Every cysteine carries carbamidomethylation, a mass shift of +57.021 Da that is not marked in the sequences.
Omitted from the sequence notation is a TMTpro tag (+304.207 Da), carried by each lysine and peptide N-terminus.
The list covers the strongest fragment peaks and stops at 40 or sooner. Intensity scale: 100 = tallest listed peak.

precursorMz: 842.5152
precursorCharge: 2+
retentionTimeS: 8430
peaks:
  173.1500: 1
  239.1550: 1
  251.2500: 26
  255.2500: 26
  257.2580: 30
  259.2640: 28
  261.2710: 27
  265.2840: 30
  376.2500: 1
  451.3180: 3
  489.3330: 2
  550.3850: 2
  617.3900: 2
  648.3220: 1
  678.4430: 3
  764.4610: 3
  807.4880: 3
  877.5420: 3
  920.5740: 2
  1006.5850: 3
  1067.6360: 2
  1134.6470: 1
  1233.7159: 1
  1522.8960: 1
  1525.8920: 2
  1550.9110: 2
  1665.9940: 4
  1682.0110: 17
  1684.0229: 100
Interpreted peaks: {"y(1) +K": 451.32, "y(2) +V": 550.39, "y(3) +Q": 678.44, "y(4) +E": 807.49, "y(5) +L": 920.57, "y(6) +F": 1067.64, "b(1) +A": 376.25, "b(2) +L": 489.33, "b(3) +Q": 617.39, "b(4) +F": 764.46, "b(5) +L": 877.54, "b(6) +E": 1006.59, "b(7) +Q": 1134.65, "b(8) +V": 1233.72, "precursor": 1684.02}
Suggested sequence: ALQFLEQVK
Match confidence: strong
Chemical formula: C66[13C]14H132N14[15N]4O20 | Explained intensity: 40% | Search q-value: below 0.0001 | Neutral mass: 1683.016 Da | Order not shown by the fragments: none

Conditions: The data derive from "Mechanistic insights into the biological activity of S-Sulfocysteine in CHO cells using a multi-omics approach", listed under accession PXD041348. The material is from Cricetulus griseus. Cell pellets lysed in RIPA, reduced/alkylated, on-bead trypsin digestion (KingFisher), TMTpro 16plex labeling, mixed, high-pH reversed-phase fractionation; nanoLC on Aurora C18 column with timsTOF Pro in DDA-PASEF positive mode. Experimental condition: run type: fraction series; strain: CHO-K1 GS; material: cells; extract: tryptic peptides, high pH reversed-phase fraction; fraction: fraction 4. For digestion, trypsin was used. Tandem mass spectra were obtained on timsTOF Pro.